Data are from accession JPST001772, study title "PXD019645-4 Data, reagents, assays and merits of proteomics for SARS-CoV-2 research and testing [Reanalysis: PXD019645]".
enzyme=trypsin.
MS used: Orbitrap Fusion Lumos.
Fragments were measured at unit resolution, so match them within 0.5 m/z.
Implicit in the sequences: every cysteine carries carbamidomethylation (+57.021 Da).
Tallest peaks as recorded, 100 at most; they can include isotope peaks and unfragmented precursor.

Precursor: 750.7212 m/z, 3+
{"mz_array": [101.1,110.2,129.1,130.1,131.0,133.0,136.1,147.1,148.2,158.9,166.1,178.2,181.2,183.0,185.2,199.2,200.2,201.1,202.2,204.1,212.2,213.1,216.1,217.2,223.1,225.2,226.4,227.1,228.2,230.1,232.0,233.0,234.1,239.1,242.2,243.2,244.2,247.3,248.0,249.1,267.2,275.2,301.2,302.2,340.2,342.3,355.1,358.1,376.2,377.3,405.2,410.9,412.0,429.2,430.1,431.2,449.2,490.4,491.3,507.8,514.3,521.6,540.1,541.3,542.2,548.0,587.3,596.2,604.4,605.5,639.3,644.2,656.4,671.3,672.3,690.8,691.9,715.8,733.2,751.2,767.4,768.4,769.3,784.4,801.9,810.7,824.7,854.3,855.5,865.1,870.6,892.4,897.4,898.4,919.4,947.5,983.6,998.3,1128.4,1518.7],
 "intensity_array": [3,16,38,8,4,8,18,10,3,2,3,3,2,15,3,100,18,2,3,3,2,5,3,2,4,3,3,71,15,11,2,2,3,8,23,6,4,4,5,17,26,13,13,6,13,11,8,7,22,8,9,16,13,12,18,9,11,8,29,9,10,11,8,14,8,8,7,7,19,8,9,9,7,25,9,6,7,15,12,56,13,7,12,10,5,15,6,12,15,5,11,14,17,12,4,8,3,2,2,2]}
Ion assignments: y1 (147.1); y2 (275.2); y3 (376.2); y4 (491.3); y5 (604.4); y6 (767.4); y7 (854.3); y8^2 (507.8); y13^2 (810.7); y14^2 (892.4); b2 (227.1); b3 (340.2); b7 (897.4); b7^2 (449.2); y1-H2O (129.1); y3-H2O (358.1); y5-NH3 (587.3); a2 (199.2); imm H (110.2); imm Y (136.1); y3 iso1 (377.3); y5 iso1 (605.5); b7 iso1 (898.4)
Possible peptides:
1. LLIQYHEPELCSYLDTKK - almost certain
Molecular formula: C102H160N24O31S; Calculated monoisotopic mass: 2249.1402 Da; Intensity explained: 42%; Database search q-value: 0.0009; Neutral mass: 2249.142 Da